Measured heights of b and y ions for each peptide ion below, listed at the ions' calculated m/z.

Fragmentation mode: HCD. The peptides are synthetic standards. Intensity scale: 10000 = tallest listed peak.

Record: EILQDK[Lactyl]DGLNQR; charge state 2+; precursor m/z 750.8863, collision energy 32
1017.496; 10000 [y8] / 243.134; 9639 [b2] / 587.326; 7563 [y5] / 902.469; 6699 [y7] / 702.353; 6060 [y6]
1145.555; 5195 [y9] / 175.119; 4319 [y1] / 417.220; 3528 [y3] / 303.178; 3386 [y2] / 1258.639; 2252 [y10]
356.218; 922 [b3] / 599.304; 802 [b5] / 573.281; 703 [y9++] / 530.305; 579 [y4] / 629.823; 350 [y10++]
599.801; 202 [b10++] / 799.420; 131 [b6] / 1198.595; 54 [b10]

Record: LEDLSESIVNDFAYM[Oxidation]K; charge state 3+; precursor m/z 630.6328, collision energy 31
790.344; 10000 [y6] / 904.387; 8701 [y7] / 528.249; 7368 [y4] / 294.148; 7261 [y2] / 358.161; 6797 [b3]
147.113; 6719 [y1] / 457.212; 6699 [y3] / 675.317; 6626 [y5] / 243.134; 6182 [b2] / 774.352; 3945 [b7]
471.245; 2634 [b4] / 1003.455; 2554 [y8] / 558.277; 2488 [b5] / 687.320; 1466 [b6] / 502.231; 1309 [y8++]
887.436; 1115 [b8] / 602.289; 718 [y10++]

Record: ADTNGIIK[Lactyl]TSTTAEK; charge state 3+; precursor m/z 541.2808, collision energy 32
737.368; 10000 [y7] / 147.113; 7485 [y1] / 636.320; 6924 [y6] / 187.071; 3757 [b2] / 549.288; 3359 [y5]
685.352; 2419 [b7] / 469.245; 2109 [y8++] / 525.787; 1775 [y9++] / 572.267; 1595 [b6] / 738.365; 1523 [b14++]
276.155; 1395 [y2] / 288.119; 1375 [b3] / 459.183; 1295 [b5] / 937.484; 1262 [y8] / 448.240; 937 [y4]
986.515; 872 [b9] / 1050.568; 599 [y9] / 369.187; 449 [y7++] / 347.193; 433 [y3] / 1163.652; 415 [y10]
718.386; 222 [y13++] / 638.325; 95 [b12++]

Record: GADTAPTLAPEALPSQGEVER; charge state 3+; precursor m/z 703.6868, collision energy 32
901.437; 10000 [y8] / 175.119; 3455 [y1] / 451.222; 2932 [y8++] / 416.178; 2365 [b5] / 804.385; 2058 [y7]
589.294; 1930 [y5] / 1311.654; 1752 [y12] / 717.353; 1508 [y6] / 244.093; 1445 [b3] / 1014.521; 1191 [y9]
345.140; 942 [b4] / 129.066; 884 [b2] / 727.362; 839 [b8] / 1095.532; 732 [b12] / 798.399; 697 [b9]
403.230; 632 [y3] / 304.162; 540 [y2] / 656.331; 447 [y12++] / 933.484; 436 [y18++] / 532.273; 382 [y4]
513.230; 291 [b6] / 1024.495; 237 [b11] / 614.278; 176 [b7] / 748.391; 124 [y14++] / 1208.616; 78 [b13]
990.997; 69 [y19++] / 1214.601; 67 [y11] / 507.764; 59 [y9++] / 543.283; 55 [y10++]

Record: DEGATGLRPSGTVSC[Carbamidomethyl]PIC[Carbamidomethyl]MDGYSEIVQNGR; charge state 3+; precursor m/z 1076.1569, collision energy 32
902.469; 10000 [y8] / 474.242; 9888 [y4] / 573.310; 8604 [y5] / 1122.554; 7344 [y10] / 800.390; 6265 [b8]
1488.675; 5977 [b15] / 869.898; 5317 [y15++] / 1237.581; 5308 [y11] / 346.183; 4404 [y3] / 1368.621; 3911 [y12]
686.394; 3909 [y6] / 1528.652; 3906 [y13] / 302.098; 3479 [b3] / 815.437; 3435 [y7] / 1241.612; 2983 [b13]
1328.644; 2903 [b14] / 232.140; 2898 [y2] / 1065.532; 1980 [y9] / 849.909; 1650 [b17++] / 245.077; 1395 [b2]
373.135; 1332 [b4] / 175.119; 1331 [y1] / 1738.789; 1243 [y15] / 621.310; 1223 [b13++] / 1698.812; 1166 [b17]
1142.544; 1163 [b12] / 949.913; 1112 [y16++] / 984.474; 956 [b10] / 531.205; 828 [b6] / 644.289; 827 [b7]
474.183; 823 [b5] / 744.841; 699 [b15++] / 995.445; 691 [b19++] / 1491.697; 645 [y28++] / 929.925; 628 [b18++]
1377.114; 535 [b26++] / 1377.144; 535 [y25++] / 664.826; 500 [b14++] / 1121.998; 474 [y20++] / 343.701; 446 [y6++]
793.367; 388 [b16++] / 619.294; 341 [y11++] / 1081.469; 338 [b21++] / 1348.633; 312 [y24++] / 521.252; 282 [b11++]
400.698; 242 [b8++] / 1427.668; 229 [y26++] / 1052.958; 199 [b20++] / 1858.842; 113 [b18] / 1271.038; 105 [b24++]
897.442; 75 [b9] / 1214.041; 55 [y22++] / 408.222; 50 [y7++] / 1292.091; 39 [y23++] / 821.372; 36 [y14++]

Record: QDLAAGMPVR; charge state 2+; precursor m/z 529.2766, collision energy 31
630.339; 10000 [y6] / 559.302; 9551 [y5] / 175.119; 8267 [y1] / 701.376; 8218 [y7] / 244.093; 5376 [b2]
814.460; 3240 [y8] / 357.177; 2266 [b3] / 371.240; 2124 [y3] / 929.487; 1009 [y9] / 502.281; 668 [y4]
465.247; 478 [y9++] / 428.214; 217 [b4] / 556.273; 190 [b6]

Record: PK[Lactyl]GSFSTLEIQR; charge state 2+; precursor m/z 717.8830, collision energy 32
1137.590; 10000 [y10] / 175.119; 8687 [y1] / 298.176; 7539 [b2] / 303.178; 4180 [y2] / 993.536; 3271 [y8]
1337.706; 2920 [y11] / 846.468; 2876 [y7] / 589.298; 2517 [b5] / 442.230; 2189 [b4] / 1080.568; 1906 [y9]
355.198; 1841 [b3] / 416.262; 1794 [y3] / 569.299; 1758 [y10++] / 669.357; 1713 [y11++] / 759.436; 1401 [y6]
1132.589; 786 [b10] / 676.330; 636 [b6] / 545.304; 628 [y4] / 658.388; 389 [y5]